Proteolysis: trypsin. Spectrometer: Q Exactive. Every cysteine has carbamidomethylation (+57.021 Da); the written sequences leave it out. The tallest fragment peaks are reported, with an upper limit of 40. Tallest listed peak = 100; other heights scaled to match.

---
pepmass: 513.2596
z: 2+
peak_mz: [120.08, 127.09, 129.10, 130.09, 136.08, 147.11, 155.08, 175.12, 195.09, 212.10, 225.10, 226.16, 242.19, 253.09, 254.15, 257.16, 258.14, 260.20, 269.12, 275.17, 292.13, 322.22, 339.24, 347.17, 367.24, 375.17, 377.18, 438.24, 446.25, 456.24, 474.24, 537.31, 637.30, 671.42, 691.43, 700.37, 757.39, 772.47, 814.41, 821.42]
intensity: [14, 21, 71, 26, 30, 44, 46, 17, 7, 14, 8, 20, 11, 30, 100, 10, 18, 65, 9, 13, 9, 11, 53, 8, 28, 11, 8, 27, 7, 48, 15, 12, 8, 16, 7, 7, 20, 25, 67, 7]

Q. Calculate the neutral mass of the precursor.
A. 1024.505 Da, where the mass equals 2 times (m/z − 1.00728).

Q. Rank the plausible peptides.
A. GGPGGYVYQK, 99%

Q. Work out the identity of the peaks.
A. {"129.10": "y1-18", "130.09": "y1-17", "136.08": "immonium Y", "147.11": "y1", "212.10": "b3", "257.16": "y2-18", "258.14": "y2-17", "269.12": "b4", "275.17": "y2", "375.17": "int(PGGY)", "377.18": "int(GGYV)", "438.24": "y3", "456.24": "y8^2", "474.24": "int(PGGYV)", "537.31": "y4", "637.30": "int(PGGYVY)", "700.37": "y5", "757.39": "y6", "814.41": "y7"}